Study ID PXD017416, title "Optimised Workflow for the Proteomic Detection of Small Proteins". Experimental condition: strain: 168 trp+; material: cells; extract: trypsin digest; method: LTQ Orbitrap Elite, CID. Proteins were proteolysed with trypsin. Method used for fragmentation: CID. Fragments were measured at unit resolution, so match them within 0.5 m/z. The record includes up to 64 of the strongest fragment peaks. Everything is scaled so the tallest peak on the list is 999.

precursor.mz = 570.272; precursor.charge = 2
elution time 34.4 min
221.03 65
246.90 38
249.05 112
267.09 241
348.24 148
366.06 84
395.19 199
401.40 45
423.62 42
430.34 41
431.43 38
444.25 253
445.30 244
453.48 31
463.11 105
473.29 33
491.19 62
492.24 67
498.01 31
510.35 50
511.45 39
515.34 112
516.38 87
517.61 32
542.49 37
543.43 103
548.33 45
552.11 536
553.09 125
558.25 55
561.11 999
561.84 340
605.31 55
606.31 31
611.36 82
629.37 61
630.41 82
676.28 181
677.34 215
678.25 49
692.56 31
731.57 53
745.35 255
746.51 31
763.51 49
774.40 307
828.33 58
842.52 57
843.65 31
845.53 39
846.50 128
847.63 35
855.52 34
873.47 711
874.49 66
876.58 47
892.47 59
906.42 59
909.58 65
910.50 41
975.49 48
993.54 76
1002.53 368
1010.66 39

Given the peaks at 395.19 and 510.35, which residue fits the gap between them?
The separation is 115.16, consistent with aspartate (D) at residue mass 115.03.

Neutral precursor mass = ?
The calculation (m/z − 1.00728) × 2 returns 1138.529 Da.

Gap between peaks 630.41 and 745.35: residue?
The residue mass of aspartate (D) is 115.03, which matches the gap of 114.94.

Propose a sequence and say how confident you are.
HEVYTDTFK
Match confidence: 0.99
Runners-up: none found

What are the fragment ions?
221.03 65 ?
246.90 38 ?
249.05 112 b2-H2O+
267.09 241 b2+
348.24 148 b3-H2O+
366.06 84 b3+
395.19 199 y3+
401.40 45 ?
423.62 42 ?
430.34 41 ?
431.43 38 ?
444.25 253 ?
445.30 244 ?
453.48 31 ?
463.11 105 ?
473.29 33 ?
491.19 62 ?
492.24 67 y4-H2O+
498.01 31 ?
510.35 50 y4+
511.45 39 ?
515.34 112 ?
516.38 87 ?
517.61 32 ?
542.49 37 ?
543.43 103 ?
548.33 45 ?
552.11 536 ?
553.09 125 ?
558.25 55 ?
561.11 999 precursor-H2O++
561.84 340 ?
605.31 55 ?
606.31 31 ?
611.36 82 y5+
629.37 61 ?
630.41 82 b5+
676.28 181 ?
677.34 215 ?
678.25 49 ?
692.56 31 ?
731.57 53 ?
745.35 255 b6+
746.51 31 b6+ M+1
763.51 49 ?
774.40 307 y6+
828.33 58 b7-H2O+
842.52 57 ?
843.65 31 ?
845.53 39 ?
846.50 128 b7+
847.63 35 b7+ M+1
855.52 34 y7-H2O+
873.47 711 y7+
874.49 66 y7+ M+1
876.58 47 ?
892.47 59 ?
906.42 59 ?
909.58 65 ?
910.50 41 ?
975.49 48 b8-H2O+
993.54 76 b8+
1002.53 368 y8+
1010.66 39 ?

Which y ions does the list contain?
y3, y4, y5, y6, y7 and y8.

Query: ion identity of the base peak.
The signal at m/z 561.11 corresponds to precursor-H2O++, namely the whole peptide after loss of water.

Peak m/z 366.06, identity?
Peak at m/z 366.06, assigned b3+: the first 3 residues (HEV), charge 1+.